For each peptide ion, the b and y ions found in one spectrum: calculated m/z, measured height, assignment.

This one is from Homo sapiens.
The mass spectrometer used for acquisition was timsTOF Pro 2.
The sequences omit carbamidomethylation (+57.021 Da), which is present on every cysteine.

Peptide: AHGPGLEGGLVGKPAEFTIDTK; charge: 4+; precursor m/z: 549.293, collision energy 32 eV
209.10/2863 = b2+
248.16/4321 = y2+
363.18/3969 = b4+
363.19/6581 = y3+
420.20/4170 = b5+
476.27/4069 = y4+
511.26/9999 = y9++
533.28/3969 = b6+
575.31/6181 = y10++
577.32/5126 = y5+
603.82/4772 = y11++
653.36/4724 = y12++
662.33/5576 = b7+
709.90/2010 = y13++
719.35/3115 = b8+
724.39/3567 = y6+
738.41/5278 = y14++
766.92/6132 = y15++
776.37/4121 = b9+
809.42/2863 = b17++
831.44/5224 = y16++
853.43/3315 = y7+
859.95/452 = b18++
889.45/3215 = b10+
924.47/2462 = y8+
1021.52/4272 = y9+
1045.54/2261 = b12+
1206.64/4724 = y11+

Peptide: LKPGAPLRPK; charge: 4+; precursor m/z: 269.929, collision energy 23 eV
242.19/3728 = b2+
244.17/2580 = y2+
305.71/4768 = y5++
400.27/3798 = y3+
467.30/2688 = b5+
482.31/3513 = y9++
513.35/4443 = y4+
610.40/5986 = y5+
677.43/2724 = b7+
681.44/3728 = y6+
738.46/9999 = y7+

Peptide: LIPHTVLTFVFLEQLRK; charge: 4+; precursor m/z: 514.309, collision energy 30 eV
393.75/4299 = y6++
416.30/3376 = y3+
467.28/9472 = y7++
516.81/5043 = y8++
544.36/3027 = y4+
561.34/2324 = b10++
562.33/3464 = b5+
590.35/8642 = y9++
640.87/5175 = y10++
661.40/2763 = b6+
673.40/4472 = y5+
746.95/3288 = y12++
786.48/9999 = y6+
875.53/2368 = b8+
914.53/3596 = y15++
933.55/7851 = y7+
1022.60/3640 = b9+
1032.62/3115 = y8+
1179.69/1754 = y9+
1280.74/1009 = y10+

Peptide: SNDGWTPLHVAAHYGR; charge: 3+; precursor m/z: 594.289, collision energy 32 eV
198.11/334 = y3++
232.14/2527 = y2+
374.13/2193 = b4+
395.20/4162 = y3+
455.74/3308 = y8++
560.80/9999 = y10++
603.30/2639 = y5+
611.33/3159 = y11++
661.26/3457 = b6+
674.34/2453 = y6+
732.88/2119 = y13++
773.41/2751 = y7+
790.39/3679 = y14++
910.46/3086 = y8+
1023.55/3049 = y9+
1120.60/2602 = y10+
1221.65/1412 = y11+
1386.65/334 = b13+

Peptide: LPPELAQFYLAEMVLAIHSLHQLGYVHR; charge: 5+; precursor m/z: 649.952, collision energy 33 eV
211.14/5258 = b2+
316.17/3593 = y5++
437.24/4582 = b4+
505.27/4270 = y8++
550.32/3176 = b5+
574.31/6664 = y4+
605.33/4426 = y10++
621.36/4011 = b6+
631.33/3230 = y5+
673.86/6196 = y11++
730.40/4738 = y12++
744.42/4948 = y6+
749.42/1979 = b7+
765.92/5937 = y13++
822.46/5991 = y14++
871.99/4738 = y15++
872.47/2812 = y7+
896.49/9999 = b8+
937.51/4895 = y16++
1002.04/4948 = y17++
1009.53/3488 = y8+
1037.55/6459 = y18++
1059.55/4426 = b9+
1062.56/1354 = b19++
1209.65/2551 = y10+

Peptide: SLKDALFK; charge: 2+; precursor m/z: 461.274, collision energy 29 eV
407.27/8876 = y3+
444.25/6630 = b4+
478.30/9999 = y4+
515.28/7865 = b5+
593.33/7865 = y5+
628.37/7079 = b6+
721.42/6293 = y6+

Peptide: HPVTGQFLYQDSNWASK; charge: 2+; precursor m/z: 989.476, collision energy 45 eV
235.12/6606 = b2+
334.19/4770 = b3+
491.26/7157 = y4+
492.26/6879 = b5+
620.32/6147 = b6+
692.34/9999 = y6+
807.36/6786 = y7+
880.47/5869 = b8+
935.42/5688 = y8+
1171.59/1926 = b10+
1211.57/7612 = y10+
1486.70/6054 = y12+

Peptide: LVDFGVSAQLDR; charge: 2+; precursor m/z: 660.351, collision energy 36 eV
328.19/3571 = b3+
475.26/2063 = b4+
531.29/2459 = y4+
532.28/6030 = b5+
602.33/3254 = y5+
631.34/1786 = b6+
689.36/4563 = y6+
718.38/3413 = b7+
788.43/2459 = y7+
789.41/2341 = b8+
845.45/9999 = y8+
992.52/4443 = y9+
1030.56/2301 = b10+
1107.54/1310 = y10+
1206.61/1904 = y11+

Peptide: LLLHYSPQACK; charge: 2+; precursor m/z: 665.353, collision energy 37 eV
307.14/8129 = y2+
603.29/5419 = y5+
640.38/4765 = b5+
690.32/6542 = y6+
727.41/5327 = b6+
853.39/4580 = y7+
952.53/5234 = b8+
990.45/9999 = y8+
1103.53/6728 = y9+